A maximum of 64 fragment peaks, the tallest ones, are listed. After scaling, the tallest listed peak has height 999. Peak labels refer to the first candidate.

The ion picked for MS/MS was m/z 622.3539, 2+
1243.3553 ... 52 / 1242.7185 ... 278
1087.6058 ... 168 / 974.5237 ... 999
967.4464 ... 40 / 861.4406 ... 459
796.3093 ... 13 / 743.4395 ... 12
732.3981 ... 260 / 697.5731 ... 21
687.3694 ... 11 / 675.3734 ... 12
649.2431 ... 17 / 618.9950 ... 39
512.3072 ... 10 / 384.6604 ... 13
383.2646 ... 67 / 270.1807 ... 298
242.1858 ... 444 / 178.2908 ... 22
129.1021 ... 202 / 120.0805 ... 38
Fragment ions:
- y6+, 675.3734
- y7+ +G, 732.3981
- y8+ +E, 861.4406
- y9+ +I, 974.5237
- y10+ +L, 1087.6058
- b2+ +[Carbamidomethyl]-VL, 270.1807
- b3+ +I, 383.2646
- b4+ +E, 512.3072
- a1+, 129.1021
- a2+, 242.1858
Proposed sequence: [Carbamidomethyl]-VLIEGSINSVR (high, 85%)
Modified residues: carbamidomethylation on the N-terminus
Calculated mass: 1242.6932 Da
Error: +0.0 ppm
Protein match: Actin-related protein 2/3 complex subunit 4 (Arpc4, P59999)
Location: 61-71
Precursor neutral mass: 1242.693 Da
Order not shown by the fragments: S6-R11

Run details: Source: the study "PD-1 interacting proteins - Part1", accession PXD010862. The biological source of the sample is Mus musculus. Sample conditions: material: CD4+ effector T cells; extract: Strep-Tactin affinity purification of PD-1 complexes. Protease: trypsin. The peptides were measured on Orbitrap Fusion Lumos. Fragment m/z values are singly charged equivalents where a charge could be assigned, and as recorded otherwise.